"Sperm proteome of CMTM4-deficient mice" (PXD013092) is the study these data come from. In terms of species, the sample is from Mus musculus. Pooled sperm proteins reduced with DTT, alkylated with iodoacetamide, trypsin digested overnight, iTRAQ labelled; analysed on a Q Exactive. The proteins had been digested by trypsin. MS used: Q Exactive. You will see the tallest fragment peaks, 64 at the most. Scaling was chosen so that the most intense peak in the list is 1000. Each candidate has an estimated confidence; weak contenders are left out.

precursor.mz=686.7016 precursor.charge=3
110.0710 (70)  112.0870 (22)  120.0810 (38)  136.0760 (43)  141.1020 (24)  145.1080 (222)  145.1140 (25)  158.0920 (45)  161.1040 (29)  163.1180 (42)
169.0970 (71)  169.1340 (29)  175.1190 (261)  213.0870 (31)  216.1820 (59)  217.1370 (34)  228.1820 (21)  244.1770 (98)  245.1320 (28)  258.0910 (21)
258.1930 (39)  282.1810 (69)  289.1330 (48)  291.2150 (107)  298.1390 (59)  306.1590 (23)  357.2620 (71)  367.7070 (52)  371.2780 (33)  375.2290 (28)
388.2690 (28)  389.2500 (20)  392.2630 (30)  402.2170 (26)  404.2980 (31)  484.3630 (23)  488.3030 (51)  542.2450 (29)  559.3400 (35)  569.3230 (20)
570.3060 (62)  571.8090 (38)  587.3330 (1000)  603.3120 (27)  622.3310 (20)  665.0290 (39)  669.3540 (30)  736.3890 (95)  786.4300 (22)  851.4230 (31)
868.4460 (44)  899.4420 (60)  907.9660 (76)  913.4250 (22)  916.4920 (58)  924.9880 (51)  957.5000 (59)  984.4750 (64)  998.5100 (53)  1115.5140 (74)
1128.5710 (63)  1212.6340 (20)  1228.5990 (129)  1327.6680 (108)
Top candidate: (itraq4)-VLMATNRPDTLDPALMR, probability 0.99
Molecular formula: C85[13C]3H152N25[15N]O26S2
Error: -2.6 ppm
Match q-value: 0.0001
Organism: Mus musculus
Measured neutral mass: 2057.083 Da
Residues the ladder does not order: T5-R7, P8-D9, L11-D12, P13-L15
Annotated peaks: {"y1": 175.1190, "y2": 306.1590, "y5": 587.3330, "y8": 916.4920, "y10": 1128.5710, "y15++": 851.4230, "y16++": 907.9660, "b1": 244.1770, "b2": 357.2620, "b3": 488.3030, "b4": 559.3400, "b9++": 571.8090, "b10++": 622.3310, "b12++": 736.3890, "y1-NH3": 158.0920, "y2-NH3": 289.1330, "y3-NH3": 402.2170, "y5-NH3": 570.3060, "a1": 216.1820, "PA-CO internal": 141.1020, "PA internal": 169.0970, "PD internal": 213.0870, "LM-CO internal": 217.1370, "LM internal": 245.1320, "PAL internal": 282.1810, "PDTLD internal": 542.2450, "immonium R-NH3": 112.0870, "tag ion": 145.1080}